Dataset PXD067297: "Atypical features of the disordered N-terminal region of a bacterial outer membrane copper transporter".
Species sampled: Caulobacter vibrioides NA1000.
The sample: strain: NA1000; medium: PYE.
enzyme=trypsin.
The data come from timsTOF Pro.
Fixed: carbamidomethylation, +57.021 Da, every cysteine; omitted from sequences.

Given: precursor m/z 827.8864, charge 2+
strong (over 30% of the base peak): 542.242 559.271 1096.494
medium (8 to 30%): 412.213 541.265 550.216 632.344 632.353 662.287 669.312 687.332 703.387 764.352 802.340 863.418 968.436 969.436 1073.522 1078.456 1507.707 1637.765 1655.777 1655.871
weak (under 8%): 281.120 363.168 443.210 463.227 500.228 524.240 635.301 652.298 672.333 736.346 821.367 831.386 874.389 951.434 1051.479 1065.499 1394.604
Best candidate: VLDDGYTGFQPSNLE
P(correct): 99%
Modified residues: none | Molecular formula: C73H107N17O27 | Monoisotopic mass: 1653.7522 Da | From protein: Succinyl-diaminopimelate desuccinylase (dapE, B8GYE7) | Neutral mass: 1653.758 Da | Specificity: one end was not made by the enzyme | Order taken from the database: V1-D4, G5-T7, P11-L14
Fragment assignments:
b4 443.210
y5-H2O 541.265
y5-NH3 542.242
y5 559.271
y6-H2O 669.312
y6 687.332
a7 736.346
b7 764.352
b8 821.367
y8-NH3 874.389
b9 968.436
b10 1096.494
b14 1507.707